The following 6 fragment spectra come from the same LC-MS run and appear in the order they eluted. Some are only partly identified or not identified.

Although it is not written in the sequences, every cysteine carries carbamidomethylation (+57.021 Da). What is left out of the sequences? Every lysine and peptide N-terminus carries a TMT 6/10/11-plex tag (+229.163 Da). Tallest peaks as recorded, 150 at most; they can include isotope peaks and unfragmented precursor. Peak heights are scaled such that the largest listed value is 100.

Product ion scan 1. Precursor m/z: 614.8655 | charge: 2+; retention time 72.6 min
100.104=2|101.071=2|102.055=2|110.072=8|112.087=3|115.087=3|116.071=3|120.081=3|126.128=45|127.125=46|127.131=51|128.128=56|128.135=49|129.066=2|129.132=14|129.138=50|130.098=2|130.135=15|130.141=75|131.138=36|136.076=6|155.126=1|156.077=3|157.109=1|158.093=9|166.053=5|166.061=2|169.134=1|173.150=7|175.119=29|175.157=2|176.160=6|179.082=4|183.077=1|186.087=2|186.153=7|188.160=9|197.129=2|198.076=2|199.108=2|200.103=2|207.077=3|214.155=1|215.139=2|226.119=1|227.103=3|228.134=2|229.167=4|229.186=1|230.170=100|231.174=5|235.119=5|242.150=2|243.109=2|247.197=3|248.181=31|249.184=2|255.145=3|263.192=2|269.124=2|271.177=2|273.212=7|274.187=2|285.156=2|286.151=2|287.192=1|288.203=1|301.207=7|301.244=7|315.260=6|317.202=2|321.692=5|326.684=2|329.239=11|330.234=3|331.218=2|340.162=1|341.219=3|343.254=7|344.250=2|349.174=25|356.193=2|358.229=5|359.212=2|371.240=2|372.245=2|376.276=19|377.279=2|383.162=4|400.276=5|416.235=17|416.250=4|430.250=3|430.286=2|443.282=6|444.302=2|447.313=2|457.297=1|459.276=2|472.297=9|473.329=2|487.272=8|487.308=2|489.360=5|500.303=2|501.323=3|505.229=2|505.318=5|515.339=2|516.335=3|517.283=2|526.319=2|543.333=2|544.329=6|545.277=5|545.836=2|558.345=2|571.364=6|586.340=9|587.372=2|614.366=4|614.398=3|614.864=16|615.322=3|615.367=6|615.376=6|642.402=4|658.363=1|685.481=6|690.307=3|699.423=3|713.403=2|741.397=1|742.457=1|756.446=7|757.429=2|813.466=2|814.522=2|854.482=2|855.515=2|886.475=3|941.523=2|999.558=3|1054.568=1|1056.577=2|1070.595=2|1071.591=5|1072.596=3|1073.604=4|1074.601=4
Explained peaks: y1 +R 175.119 | y6 658.363 | y7 +V 757.429 | y8 +E 886.475 | b1 +I 343.254 | b2 +E 472.297 | b3 +V 571.364 | b4 +A 642.402 | b5 +N 756.446 | b6 +V 855.515 | y1-H2O 157.109 | y1-NH3 158.093 | y2-NH3 286.151 | a1 315.260 | a2 444.302 | precursor²⁺ 614.864 | imm Q 101.071 | imm E 102.055 | imm R-NH3 112.087 | cleaved tag 230.170 | tag reporter 126.128 | tag reporter 127.125 | tag reporter 127.131 | tag reporter 128.128 | tag reporter 128.135 | tag reporter 129.132 | tag reporter 129.138 | tag reporter 130.135 | tag reporter 130.141 | tag reporter 131.138 | cleaved tag isotope 231.174 | precursor²⁺ isotope 615.367
Interpretation: IEVANVAQR - high, 85%; else other - very low, 15%
Molecular formula: C50[13C]4H94N15[15N]O16
Theoretical neutral mass: 1227.7138 Da
Probable second peptide in the scan: ADEPVLK (2+), giving y1 376.276 | b2 416.235 | y2 489.360 | b3 545.277 | y4 685.481 | b5 741.397 | y5 814.522 | b6 854.482

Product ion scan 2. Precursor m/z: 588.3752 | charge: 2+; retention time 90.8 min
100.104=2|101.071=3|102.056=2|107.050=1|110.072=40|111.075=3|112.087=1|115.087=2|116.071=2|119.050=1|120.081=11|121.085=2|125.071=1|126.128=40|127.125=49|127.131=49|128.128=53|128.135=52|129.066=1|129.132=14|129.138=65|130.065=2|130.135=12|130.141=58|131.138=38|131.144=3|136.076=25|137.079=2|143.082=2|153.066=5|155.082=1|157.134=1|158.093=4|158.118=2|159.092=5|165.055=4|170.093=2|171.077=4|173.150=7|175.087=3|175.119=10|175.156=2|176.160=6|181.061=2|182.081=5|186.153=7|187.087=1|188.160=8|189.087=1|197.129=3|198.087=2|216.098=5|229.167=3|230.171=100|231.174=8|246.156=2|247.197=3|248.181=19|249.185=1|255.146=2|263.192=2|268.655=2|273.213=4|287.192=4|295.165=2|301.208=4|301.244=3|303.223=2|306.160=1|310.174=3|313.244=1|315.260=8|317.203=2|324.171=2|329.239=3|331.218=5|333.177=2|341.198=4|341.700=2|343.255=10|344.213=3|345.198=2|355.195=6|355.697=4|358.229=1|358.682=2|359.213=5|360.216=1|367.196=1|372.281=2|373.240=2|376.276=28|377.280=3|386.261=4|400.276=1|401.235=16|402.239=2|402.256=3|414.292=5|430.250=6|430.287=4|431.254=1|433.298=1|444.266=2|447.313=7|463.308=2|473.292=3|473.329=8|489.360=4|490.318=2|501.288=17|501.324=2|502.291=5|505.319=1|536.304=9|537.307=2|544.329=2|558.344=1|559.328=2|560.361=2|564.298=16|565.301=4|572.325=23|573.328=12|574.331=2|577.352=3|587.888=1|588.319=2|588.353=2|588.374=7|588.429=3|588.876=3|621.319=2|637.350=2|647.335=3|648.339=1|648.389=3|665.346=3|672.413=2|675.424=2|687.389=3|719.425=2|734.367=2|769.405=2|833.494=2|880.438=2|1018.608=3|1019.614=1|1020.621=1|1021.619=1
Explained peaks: -
Interpretation: none found
A peptide near this m/z would explain some peaks: EAAAHFWAASNK (3+), giving y1 376.276 | b2 430.250 | y2 490.318 | b3 501.288 | b4 572.325 | y3 577.352 | y4 648.389 | y5 719.425

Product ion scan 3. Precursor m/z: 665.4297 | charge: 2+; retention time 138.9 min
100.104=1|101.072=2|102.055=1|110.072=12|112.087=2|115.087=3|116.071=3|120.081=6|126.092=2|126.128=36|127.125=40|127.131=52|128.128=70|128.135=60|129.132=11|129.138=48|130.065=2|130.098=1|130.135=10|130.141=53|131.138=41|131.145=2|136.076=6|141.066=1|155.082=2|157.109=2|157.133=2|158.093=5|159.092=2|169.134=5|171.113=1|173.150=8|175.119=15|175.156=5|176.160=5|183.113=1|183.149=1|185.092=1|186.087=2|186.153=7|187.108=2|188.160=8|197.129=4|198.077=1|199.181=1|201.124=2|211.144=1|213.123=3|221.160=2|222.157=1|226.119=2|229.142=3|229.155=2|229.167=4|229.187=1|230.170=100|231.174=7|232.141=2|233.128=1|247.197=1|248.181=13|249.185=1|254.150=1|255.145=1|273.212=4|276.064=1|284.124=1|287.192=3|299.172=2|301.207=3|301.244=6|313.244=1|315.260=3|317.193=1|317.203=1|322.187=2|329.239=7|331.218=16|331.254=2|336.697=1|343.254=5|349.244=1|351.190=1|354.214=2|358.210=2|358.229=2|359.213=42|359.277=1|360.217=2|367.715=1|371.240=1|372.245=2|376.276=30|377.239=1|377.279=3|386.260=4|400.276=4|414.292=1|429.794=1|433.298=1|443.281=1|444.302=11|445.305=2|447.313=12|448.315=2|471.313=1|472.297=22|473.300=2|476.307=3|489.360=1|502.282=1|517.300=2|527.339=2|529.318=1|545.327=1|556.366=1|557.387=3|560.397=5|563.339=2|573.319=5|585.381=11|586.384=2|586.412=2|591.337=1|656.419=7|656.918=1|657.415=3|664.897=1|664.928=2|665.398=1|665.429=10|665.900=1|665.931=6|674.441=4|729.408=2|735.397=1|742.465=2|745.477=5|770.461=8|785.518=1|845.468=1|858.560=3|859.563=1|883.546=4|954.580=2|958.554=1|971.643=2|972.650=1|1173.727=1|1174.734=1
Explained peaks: y1 +K 376.276 | y2 +A 447.313 | y3 +L 560.397 | y4 +N 674.441 | y5 +A 745.477 | y6 +I 858.560 | y7 +I 971.643 | b1 +E 359.213 | b2 +I 472.297 | b3 +I 585.381 | b4 +A 656.419 | b5 +N 770.461 | b6 +L 883.546 | b7 +A 954.580 | a1 331.218 | a2 444.302 | a3 557.387 | a5 742.465 | precursor²⁺ 665.429 | int(IAN) 299.172 | imm E 102.055 | cleaved tag 230.170 | tag reporter 126.128 | tag reporter 127.125 | tag reporter 127.131 | tag reporter 128.128 | tag reporter 128.135 | tag reporter 129.132 | tag reporter 129.138 | tag reporter 130.135 | tag reporter 130.141 | tag reporter 131.138 | tag reporter 131.145 | cleaved tag isotope 231.174 | b1 isotope 360.217 | y1 isotope 377.279 | a2 isotope 445.305 | y2 isotope 448.315 | b2 isotope 473.300 | b3 isotope 586.384 | precursor²⁺ isotope 665.931 | y6 isotope 859.563 | y7 isotope 972.650
Interpretation: EIIANLAK - high, 95%
Molecular formula: C55[13C]8H110N12[15N]2O16
Theoretical neutral mass: 1328.8433 Da

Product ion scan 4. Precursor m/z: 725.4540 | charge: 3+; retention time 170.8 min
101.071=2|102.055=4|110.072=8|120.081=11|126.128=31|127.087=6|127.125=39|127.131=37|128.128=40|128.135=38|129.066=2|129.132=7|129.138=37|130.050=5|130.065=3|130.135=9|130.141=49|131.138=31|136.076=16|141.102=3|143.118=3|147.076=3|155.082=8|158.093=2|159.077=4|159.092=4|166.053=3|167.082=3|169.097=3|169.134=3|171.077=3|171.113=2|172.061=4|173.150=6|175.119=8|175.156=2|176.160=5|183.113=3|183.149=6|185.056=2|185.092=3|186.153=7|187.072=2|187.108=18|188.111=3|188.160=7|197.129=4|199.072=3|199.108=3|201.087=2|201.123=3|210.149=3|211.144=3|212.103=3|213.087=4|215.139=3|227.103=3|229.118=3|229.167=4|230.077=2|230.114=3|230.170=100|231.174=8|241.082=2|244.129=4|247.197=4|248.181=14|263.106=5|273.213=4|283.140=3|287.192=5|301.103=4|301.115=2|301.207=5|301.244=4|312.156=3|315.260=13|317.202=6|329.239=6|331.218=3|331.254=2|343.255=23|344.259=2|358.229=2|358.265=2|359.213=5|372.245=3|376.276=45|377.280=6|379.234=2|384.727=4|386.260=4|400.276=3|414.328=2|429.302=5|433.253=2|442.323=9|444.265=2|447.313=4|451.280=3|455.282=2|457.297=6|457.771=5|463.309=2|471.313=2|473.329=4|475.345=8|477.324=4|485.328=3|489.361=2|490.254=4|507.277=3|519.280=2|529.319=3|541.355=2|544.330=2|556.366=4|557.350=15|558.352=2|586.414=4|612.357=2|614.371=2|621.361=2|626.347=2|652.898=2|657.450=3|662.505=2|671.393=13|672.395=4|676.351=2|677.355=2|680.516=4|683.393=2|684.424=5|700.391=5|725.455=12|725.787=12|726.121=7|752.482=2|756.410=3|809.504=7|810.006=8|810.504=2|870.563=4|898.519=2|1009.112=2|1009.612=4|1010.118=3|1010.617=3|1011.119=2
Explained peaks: y1 +K 376.276 | y2 +V 475.345 | y6 870.563 | y12²⁺ 752.482 | y14²⁺ +GG 809.504 | b1 +L 343.255 | b2 +V 442.323 | b3 +D 557.350 | b4 +G 614.371 | b5 +G 671.393 | b11²⁺ 652.898 | y1-H2O 358.265 | a1 315.260 | a2 414.328 | precursor³⁺ 725.455 | int(GGP) 212.103 | int(DGG) 230.077 | int(PAN) 283.140 | int(PPLA) 379.234 | cleaved tag 230.170 | tag reporter 126.128 | tag reporter 127.125 | tag reporter 127.131 | tag reporter 128.128 | tag reporter 128.135 | tag reporter 129.132 | tag reporter 129.138 | tag reporter 130.135 | tag reporter 130.141 | tag reporter 131.138 | cleaved tag isotope 231.174 | b1 isotope 344.259 | y1 isotope 377.280 | b3 isotope 558.352 | b5 isotope 672.395 | precursor³⁺ isotope 725.787 | precursor³⁺ 2nd isotope 726.121 | y14²⁺ isotope 810.006 | y14²⁺ 2nd isotope 810.504
Interpretation: LVDGGPPLAVRPANLVK - high, 95%
Molecular formula: C94[13C]8H174N24[15N]2O25
Theoretical neutral mass: 2173.3353 Da

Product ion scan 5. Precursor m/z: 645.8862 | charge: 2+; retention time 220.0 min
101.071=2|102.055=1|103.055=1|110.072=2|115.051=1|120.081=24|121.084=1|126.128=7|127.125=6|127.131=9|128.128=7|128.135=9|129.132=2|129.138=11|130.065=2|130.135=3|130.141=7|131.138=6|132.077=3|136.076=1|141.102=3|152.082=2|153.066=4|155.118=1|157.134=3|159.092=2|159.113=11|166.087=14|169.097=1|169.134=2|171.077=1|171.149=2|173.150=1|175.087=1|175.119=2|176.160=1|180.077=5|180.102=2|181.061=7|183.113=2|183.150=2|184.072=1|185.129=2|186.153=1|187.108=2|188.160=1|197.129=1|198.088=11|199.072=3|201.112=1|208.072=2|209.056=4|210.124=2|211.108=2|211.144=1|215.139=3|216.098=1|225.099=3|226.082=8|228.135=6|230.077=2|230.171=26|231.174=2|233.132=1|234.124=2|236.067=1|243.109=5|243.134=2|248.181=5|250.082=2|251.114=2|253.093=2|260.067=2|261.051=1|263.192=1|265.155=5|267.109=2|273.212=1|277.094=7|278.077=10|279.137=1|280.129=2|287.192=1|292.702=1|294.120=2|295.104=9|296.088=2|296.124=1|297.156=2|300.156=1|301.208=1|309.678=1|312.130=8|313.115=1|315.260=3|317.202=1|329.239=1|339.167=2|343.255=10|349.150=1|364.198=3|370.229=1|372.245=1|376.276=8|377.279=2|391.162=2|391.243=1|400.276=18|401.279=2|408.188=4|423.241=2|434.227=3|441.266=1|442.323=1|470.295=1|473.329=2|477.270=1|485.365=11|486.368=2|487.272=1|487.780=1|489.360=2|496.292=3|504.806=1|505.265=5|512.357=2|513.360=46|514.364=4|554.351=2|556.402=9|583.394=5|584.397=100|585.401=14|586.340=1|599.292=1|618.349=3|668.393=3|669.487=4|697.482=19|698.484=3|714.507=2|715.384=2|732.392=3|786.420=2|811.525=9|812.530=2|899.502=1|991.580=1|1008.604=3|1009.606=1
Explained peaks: -
Interpretation: unknown

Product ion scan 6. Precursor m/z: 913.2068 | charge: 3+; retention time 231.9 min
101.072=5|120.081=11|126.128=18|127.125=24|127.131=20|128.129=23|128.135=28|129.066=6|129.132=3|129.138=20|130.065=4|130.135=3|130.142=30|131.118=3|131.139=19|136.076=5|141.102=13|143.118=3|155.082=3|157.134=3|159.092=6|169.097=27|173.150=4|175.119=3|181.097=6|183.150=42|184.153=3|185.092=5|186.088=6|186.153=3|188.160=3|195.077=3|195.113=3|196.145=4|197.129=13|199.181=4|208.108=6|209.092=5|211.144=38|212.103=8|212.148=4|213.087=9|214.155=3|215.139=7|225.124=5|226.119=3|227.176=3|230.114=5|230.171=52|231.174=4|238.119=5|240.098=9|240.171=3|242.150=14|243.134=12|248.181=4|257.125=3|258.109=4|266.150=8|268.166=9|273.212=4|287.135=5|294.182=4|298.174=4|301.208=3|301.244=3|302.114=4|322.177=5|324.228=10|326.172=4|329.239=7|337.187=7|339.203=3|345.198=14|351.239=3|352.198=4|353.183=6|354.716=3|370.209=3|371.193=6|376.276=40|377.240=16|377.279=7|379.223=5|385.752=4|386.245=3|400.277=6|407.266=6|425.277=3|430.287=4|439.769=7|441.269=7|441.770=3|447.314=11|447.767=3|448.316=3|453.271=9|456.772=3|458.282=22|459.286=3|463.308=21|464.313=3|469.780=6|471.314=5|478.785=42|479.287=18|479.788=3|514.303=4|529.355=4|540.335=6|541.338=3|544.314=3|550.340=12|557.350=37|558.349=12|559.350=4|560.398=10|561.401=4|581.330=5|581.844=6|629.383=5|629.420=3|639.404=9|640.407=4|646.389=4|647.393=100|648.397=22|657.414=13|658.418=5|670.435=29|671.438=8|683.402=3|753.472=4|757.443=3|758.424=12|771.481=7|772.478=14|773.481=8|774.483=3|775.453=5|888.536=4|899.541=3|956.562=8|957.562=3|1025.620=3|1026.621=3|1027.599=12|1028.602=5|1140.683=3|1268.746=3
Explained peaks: -
Interpretation: unassigned

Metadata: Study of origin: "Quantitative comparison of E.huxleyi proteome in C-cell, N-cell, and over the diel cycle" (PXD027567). Species: Emiliania huxleyi. Cells sonicated in SDS buffer, FASP/on-filter tryptic digest, TMT labelling, C18 desalting; nanoLC (EASY-nLC 1000, C18, 4 h gradient) on Q Exactive HF. The digest was prepared with trypsin. MS instrument: Q Exactive HF | fragmentation: HCD.